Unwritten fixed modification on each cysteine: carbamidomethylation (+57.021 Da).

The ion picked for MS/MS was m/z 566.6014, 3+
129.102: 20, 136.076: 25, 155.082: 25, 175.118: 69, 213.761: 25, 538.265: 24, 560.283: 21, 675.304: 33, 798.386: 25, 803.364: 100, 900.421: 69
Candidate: LDHTAPYPGADAEGQR [highly likely, 90%]
Molecular formula: C72H108N22O26 | Calculated mass: 1696.7805 Da | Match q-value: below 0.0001 | Measured neutral mass: 1696.782 Da | Residues whose order the peaks leave open: L1-A5, P6-Y7, G9-A10, A12-Q15
Identified fragments: 175.118 is y1 +R, 560.283 is y5, 675.304 is y6 +D, 803.364 is y8 +GA, 900.421 is y9 +P, 538.265 is b5, 798.386 is b7 +PY, 155.082 is int(PG), 136.076 is immonium Y

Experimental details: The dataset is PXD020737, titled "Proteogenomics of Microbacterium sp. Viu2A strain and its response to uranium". In terms of species, the sample is from Microbacterium sp. Sample conditions: strain: Viu2A. Protease used: trypsin. The instrument in this experiment was Q Exactive HF.